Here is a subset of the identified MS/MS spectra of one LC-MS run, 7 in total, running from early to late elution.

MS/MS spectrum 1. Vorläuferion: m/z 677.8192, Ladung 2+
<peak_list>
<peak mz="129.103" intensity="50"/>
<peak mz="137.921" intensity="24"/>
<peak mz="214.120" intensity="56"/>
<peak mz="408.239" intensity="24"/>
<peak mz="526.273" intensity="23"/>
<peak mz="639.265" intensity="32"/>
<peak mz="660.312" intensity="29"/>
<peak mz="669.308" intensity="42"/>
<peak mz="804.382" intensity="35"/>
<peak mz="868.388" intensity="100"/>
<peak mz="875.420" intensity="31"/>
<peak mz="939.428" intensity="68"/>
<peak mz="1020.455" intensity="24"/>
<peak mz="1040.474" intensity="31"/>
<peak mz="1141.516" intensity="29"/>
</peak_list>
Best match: VNTTAGTASEM(+15.99)TR (fairly confident, 90%)
Formula: C52H91N17O23S | Cleavages seen: 4 of 12 | Stretches of unproven order: V1-N2, G6-R13
Marked peaks: y8 (868.388), y9 (939.428), b2 (214.120), p-17^2+ (669.308), y10 (1040.474), y11 (1141.516)

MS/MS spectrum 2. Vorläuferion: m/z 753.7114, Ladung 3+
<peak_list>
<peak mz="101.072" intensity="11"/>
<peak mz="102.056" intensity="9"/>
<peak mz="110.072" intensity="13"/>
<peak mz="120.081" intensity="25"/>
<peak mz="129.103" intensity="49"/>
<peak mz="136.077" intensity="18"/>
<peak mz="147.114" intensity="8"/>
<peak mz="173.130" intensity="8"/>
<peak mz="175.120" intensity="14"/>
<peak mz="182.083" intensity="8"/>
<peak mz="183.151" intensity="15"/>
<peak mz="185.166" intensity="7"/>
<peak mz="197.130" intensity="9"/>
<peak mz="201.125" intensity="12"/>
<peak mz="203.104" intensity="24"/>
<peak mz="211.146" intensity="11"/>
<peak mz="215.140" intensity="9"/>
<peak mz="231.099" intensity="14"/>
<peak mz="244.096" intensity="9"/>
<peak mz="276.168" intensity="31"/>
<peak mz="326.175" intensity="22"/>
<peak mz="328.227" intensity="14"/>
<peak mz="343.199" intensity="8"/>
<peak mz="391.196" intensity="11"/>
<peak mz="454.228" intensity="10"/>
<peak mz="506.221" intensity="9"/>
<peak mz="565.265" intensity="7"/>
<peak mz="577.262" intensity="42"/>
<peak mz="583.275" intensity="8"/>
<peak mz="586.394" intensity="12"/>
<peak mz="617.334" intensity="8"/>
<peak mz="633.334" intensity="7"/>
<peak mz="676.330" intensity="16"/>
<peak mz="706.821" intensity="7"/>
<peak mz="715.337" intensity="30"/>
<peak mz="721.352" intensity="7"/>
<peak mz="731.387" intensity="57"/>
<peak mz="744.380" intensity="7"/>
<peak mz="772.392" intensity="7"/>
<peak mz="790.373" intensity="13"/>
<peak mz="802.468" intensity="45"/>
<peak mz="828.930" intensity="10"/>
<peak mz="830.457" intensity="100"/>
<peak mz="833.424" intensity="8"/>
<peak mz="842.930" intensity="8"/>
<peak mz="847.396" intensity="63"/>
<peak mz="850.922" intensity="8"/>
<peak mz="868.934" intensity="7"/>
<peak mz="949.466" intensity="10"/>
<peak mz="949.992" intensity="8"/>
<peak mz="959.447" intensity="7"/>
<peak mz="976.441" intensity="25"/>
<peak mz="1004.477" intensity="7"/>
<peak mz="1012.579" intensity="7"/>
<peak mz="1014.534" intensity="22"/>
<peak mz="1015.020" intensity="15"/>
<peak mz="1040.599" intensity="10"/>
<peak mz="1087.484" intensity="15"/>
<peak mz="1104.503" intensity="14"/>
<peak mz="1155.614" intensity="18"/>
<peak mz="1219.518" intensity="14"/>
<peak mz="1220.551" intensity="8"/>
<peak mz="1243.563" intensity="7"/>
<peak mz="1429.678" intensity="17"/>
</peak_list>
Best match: VRVDFNVPLDQEGNVADDTR (confident, 99%)
Formula: C95H151N29O35 | Cleavages seen: 13 of 19 | Stretches of unproven order: V1-N6, P8-L9
Marked peaks: b7 (830.457), y8 (847.396), b6 (731.387), y5 (577.262), y2 (276.168), y13^2+ (715.337), y9 (976.441), F immonium (120.081), int. PLD (326.175), b10 (1155.614), y13 (1429.678), y6 (676.330), int. PL-28 (183.151), y10-17 (1087.484), y1 (175.120), y11 (1219.518), y10 (1104.503), y7 (790.373), y3 (391.196), int. PL (211.146), Q immonium (101.072), b9 (1040.599), y4 (506.221), int. VP (197.130), E immonium (102.056), int. DQ (244.096), b15-17^2+ (833.424), int. PLDQE (583.275), b11-18^2+ (633.334), b16-17^2+ (868.934), y13-17^2+ (706.821)

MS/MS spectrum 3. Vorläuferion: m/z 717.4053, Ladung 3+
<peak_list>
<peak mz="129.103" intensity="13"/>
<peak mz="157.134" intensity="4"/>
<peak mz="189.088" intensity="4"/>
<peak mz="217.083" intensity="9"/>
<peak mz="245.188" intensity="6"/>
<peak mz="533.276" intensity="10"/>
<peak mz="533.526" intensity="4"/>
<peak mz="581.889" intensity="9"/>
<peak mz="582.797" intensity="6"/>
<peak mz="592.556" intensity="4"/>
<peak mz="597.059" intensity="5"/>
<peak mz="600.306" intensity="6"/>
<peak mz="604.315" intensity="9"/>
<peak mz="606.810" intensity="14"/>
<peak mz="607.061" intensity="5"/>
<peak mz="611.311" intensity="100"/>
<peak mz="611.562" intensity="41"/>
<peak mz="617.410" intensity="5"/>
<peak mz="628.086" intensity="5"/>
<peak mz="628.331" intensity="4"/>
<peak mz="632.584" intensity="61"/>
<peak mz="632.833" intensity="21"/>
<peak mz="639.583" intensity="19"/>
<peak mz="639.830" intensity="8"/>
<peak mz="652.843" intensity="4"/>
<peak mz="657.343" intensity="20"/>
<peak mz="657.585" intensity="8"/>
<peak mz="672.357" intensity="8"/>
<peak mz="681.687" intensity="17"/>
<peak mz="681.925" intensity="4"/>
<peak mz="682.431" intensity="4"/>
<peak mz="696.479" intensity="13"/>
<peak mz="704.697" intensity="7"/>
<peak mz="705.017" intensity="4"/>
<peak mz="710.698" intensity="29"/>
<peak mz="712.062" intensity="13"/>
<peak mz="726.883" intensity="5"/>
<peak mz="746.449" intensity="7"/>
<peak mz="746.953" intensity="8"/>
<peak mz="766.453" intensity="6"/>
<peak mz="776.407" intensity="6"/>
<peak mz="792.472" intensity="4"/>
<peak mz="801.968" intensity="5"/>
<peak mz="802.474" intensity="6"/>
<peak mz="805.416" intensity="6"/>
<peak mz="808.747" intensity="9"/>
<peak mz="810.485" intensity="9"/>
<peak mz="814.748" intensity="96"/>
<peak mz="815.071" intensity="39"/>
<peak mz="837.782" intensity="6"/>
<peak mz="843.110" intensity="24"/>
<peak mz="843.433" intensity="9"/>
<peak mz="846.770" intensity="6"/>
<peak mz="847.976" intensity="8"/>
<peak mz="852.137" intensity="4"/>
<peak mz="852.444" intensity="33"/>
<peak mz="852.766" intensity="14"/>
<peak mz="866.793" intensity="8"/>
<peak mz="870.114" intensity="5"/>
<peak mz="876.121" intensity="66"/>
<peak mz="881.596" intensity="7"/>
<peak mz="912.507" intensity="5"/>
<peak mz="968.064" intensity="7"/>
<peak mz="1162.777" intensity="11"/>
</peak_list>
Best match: TDSGGLQEEAPALGKPVLVLR (fairly confident, 90%)
Formula: C94H160N26O31 | Cleavages seen: 8 of 20 | Stretches of unproven order: T1-D2, S3-L6, P11-L13, G14-K15, P16-R21
Marked peaks: y6 (696.479), y11 (1162.777), y11^2+ (581.889), y15^2+ (810.485), b2 (217.083), y14^2+ isotope (746.953), y14^2+ (746.449), y8 (881.596), y15-17^2+ isotope (802.474), y15-17^2+ (801.968), y12^2+ (617.410), y13^2+ isotope (682.431), y13^2+ (681.925), a2 (189.088)

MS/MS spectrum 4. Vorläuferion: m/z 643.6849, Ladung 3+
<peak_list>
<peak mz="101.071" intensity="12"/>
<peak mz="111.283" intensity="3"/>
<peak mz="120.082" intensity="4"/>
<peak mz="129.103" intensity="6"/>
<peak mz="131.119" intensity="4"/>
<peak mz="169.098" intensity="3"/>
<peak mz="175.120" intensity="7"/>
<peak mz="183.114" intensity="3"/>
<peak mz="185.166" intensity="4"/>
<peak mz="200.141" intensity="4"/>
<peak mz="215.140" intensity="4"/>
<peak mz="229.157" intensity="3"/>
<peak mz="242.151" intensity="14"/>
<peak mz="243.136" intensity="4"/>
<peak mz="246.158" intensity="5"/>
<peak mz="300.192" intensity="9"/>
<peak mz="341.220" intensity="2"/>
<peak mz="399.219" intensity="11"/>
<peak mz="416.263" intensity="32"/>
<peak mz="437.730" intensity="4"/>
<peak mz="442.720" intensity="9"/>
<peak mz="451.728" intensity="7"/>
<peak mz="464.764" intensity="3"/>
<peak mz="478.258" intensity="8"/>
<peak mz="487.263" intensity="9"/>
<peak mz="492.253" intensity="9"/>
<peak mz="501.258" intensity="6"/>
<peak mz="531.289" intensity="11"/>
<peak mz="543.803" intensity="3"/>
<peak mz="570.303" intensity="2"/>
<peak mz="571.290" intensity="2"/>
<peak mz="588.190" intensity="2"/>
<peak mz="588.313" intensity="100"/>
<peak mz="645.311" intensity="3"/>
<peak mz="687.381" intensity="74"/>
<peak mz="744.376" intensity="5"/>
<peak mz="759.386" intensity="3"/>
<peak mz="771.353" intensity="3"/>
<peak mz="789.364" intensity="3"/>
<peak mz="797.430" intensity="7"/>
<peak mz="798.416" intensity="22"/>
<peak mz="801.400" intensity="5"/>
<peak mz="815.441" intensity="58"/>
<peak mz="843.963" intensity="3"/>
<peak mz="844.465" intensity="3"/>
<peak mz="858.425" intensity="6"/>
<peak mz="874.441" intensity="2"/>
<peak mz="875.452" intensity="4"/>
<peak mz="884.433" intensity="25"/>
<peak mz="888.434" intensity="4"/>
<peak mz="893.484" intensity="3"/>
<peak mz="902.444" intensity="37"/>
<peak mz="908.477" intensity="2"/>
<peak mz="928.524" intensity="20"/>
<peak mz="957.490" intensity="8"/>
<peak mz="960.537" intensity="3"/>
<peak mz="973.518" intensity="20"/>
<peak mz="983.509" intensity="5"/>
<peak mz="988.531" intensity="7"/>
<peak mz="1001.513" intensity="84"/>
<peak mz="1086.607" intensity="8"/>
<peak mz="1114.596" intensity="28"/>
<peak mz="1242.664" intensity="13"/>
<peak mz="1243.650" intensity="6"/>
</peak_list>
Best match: IEMRDVGTVIQVGDGIAR (confident, 99%)
Formula: C81H141N25O27S | Cleavages seen: 14 of 17 | Stretches of unproven order: M3-D5, G15-I16
Marked peaks: y6 (588.313), b9 (1001.513), y7 (687.381), y8 (815.441), b8 (902.444), y4 (416.263), b10 (1114.596), b8-18 (884.433), y8-17 (798.416), y9 (928.524), a9 (973.518), int. IQ (242.151), b11 (1242.664), Q immonium (101.071), y5 (531.289), y8-18^2+ (399.219), b8-18^2+ (442.720), b9-18^2+ (492.253), a10 (1086.607), y1 (175.120), b8^2+ (451.728), y8-18 (797.430), b9^2+ (501.258), y2 (246.158), b7 (801.400), b9-18 (983.509), b6 (744.376), a2 (215.140), b2 (243.136), y16^2+ isotope (844.465), b5 (645.311), y9^2+ (464.764), y16^2+ (843.963), y6-17 (571.290), int. VIQ (341.220), y17^2+ (908.477), y6-18 (570.303)

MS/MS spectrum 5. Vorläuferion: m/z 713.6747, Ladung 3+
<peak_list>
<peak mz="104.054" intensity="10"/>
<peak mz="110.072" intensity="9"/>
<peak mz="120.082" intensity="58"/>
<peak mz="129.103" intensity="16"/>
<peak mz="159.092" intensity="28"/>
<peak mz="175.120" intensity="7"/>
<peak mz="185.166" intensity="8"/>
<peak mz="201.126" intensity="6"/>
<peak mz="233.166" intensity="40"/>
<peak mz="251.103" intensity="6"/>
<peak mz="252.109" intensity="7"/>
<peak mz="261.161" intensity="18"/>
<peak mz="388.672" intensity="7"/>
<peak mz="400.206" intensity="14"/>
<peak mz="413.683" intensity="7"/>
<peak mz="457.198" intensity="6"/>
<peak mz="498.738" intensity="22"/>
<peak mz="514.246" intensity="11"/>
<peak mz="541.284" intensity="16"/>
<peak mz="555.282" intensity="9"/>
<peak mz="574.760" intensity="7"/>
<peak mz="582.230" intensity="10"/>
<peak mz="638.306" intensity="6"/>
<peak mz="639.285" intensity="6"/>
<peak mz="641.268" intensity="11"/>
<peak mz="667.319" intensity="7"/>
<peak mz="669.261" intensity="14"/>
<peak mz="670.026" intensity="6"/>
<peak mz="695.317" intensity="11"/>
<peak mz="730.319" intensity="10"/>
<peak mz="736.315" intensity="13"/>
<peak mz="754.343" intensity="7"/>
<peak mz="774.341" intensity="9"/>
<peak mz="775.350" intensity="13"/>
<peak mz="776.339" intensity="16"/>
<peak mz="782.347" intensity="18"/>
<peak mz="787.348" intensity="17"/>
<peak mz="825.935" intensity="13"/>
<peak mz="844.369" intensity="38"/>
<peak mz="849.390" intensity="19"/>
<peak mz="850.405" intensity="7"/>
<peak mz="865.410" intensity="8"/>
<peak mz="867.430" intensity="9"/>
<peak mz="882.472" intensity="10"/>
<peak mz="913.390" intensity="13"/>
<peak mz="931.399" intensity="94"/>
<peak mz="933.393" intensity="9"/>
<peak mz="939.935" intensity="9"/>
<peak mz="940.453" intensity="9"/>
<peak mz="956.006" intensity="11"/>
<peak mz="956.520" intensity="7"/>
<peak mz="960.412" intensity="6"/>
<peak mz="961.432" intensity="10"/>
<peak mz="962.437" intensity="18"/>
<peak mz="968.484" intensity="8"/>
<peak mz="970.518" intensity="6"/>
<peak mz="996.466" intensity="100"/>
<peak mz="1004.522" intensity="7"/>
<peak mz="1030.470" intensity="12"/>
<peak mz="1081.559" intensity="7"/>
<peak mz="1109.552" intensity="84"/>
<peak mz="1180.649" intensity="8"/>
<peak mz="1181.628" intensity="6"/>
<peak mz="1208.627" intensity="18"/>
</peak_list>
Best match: FLMDRGFELVSGGTDNHLM (confident, 99%)
Formula: C93H143N25O29S2 | Cleavages seen: 10 of 18 | Stretches of unproven order: F1-L2, M3-F7, T14-D15, H17-M19
Marked peaks: b8 (996.466), y9 (931.399), b9 (1109.552), F immonium (120.082), a2 (233.166), y8 (844.369), b8^2+ (498.738), b2 (261.161), b10 (1208.627), y7 (787.348), y3 (400.206), y9-18 (913.390), y10 (1030.470), y4 (514.246), M immonium (104.054), y6 (730.319), b7 (867.430), H immonium (110.072), y17^2+ (939.935), b9^2+ (555.282), y16-18^2+ (865.410), b7-17 (850.405), y8-18^2+ (413.683), int. NH (252.109), a9 (1081.559), y9-18^2+ (457.198)

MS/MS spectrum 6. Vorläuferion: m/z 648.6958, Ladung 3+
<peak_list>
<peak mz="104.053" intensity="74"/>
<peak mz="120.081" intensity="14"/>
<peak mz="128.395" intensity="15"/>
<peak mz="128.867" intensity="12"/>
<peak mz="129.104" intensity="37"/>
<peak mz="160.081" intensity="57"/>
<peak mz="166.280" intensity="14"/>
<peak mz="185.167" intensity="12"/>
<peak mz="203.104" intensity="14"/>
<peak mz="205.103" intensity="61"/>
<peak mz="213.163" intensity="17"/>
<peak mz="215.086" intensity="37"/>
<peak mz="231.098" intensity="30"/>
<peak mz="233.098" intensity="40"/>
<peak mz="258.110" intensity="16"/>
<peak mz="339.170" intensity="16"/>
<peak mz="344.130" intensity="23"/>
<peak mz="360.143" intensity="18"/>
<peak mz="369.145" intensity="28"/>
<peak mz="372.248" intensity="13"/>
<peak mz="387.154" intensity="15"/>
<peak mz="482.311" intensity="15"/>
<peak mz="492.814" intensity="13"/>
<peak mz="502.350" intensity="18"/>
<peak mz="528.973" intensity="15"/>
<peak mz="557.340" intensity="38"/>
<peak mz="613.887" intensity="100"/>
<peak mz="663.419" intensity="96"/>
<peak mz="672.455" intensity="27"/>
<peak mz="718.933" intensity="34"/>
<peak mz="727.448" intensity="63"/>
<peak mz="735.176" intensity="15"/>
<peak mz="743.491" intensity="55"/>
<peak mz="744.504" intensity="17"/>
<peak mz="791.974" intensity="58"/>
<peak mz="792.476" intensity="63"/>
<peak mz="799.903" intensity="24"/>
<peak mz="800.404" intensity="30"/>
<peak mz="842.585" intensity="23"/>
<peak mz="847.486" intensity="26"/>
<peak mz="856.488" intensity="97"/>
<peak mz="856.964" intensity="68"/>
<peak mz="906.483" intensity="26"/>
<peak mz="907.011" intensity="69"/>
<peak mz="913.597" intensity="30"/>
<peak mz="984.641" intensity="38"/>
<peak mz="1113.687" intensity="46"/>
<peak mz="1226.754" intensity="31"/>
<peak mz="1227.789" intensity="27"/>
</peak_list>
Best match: M(+15.99)DPEQVIEAAVAAVKRAK picked at isotope +2 (fairly confident, 90%)
Formula: C83H144N24O27S | Cleavages seen: 10 of 17 | Stretches of unproven order: M1-P3, A10-V11, A13-V14, K15-K18
Marked peaks: y12^2+ (613.887), y13^2+ (663.419), M immonium (104.053), y14^2+ (727.448), y15^2+ isotope (792.476), y15^2+ (791.974), y7 (743.491), y11 (1113.687), y10 (984.641), y11^2+ (557.340), y1-18 (129.104), y14-17^2+ (718.933), y12 (1226.754), y9 (913.597), y6 (672.455), y4 (502.350), int. EQ (258.110), y10^2+ (492.814), y7^2+ (372.248)

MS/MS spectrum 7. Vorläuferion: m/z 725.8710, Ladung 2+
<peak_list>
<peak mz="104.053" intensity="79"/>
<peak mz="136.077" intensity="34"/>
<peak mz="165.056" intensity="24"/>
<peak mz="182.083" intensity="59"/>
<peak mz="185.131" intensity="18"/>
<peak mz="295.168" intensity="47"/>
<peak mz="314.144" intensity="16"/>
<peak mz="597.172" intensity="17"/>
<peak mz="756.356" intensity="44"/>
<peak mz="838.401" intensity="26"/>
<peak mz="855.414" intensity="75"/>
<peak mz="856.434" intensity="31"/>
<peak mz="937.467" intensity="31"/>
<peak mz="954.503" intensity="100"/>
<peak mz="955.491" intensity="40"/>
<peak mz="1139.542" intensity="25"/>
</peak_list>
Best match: AGNAALEEVVMALY (fairly confident, 90%)
Formula: C64H103N15O21S | Cleavages seen: 6 of 13 | Stretches of unproven order: A1-A4, A5-E8, M11-A12
Marked peaks: b10 (954.503), M immonium (104.053), b9 (855.414), y1 (182.083), y2 (295.168), b8 (756.356), Y immonium (136.077), b10-17 (937.467), b9-17 (838.401), b12-17 (1139.542), int. AL (185.131), b4 (314.144)

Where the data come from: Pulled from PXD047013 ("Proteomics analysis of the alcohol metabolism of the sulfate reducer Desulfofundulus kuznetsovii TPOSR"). The sample comes from Desulfofundulus sp. TPOSR. Experimental condition: strain: TPOSR (DSM 110707); genome: GCF_011393055.1; material: cells; treatment: methanol (20 mM) as electron donor; time: mid-exponential phase. Peptides were generated by digestion with trypsin. The fragmentation method was HCD, and the measurements were made on Orbitrap Exploris 480.